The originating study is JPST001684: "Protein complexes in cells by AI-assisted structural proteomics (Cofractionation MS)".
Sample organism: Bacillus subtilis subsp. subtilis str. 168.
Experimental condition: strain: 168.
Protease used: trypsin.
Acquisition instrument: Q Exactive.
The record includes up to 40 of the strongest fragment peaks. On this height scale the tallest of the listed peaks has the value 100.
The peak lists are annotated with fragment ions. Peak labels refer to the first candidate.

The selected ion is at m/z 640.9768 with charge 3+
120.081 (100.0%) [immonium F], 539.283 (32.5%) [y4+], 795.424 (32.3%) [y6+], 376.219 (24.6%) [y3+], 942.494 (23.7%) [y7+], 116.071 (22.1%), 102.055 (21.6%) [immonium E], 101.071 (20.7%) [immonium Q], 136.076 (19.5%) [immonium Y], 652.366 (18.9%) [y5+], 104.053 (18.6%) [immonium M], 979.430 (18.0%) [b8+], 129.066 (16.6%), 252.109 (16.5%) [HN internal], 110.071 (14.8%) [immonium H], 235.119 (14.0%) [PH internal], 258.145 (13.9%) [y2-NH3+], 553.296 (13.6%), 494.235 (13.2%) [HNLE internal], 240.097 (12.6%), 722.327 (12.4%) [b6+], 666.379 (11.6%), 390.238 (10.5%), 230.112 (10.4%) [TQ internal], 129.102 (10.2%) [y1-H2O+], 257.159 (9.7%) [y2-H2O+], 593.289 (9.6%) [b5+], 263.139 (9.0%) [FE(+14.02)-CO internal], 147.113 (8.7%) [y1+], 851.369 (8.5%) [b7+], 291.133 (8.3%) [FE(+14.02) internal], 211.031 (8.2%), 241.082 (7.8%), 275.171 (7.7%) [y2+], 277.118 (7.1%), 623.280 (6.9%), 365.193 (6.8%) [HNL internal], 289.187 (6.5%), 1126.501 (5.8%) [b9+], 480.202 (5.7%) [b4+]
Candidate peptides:
1) MPHNLEEQFE(+14.02)IYTQK (0.85)
Elemental formula: C86H129N21O27S; Monoisotopic mass: 1919.9087 Da; Error: -0.1 ppm; Cleavages seen: 11 of 14; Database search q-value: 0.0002; Source protein: Pyruvate dehydrogenase E1 component subunit alpha (pdhA, P21881); Protein positions: 354-368; Taxon: Bacillus subtilis; Order not shown by the fragments: M1-N4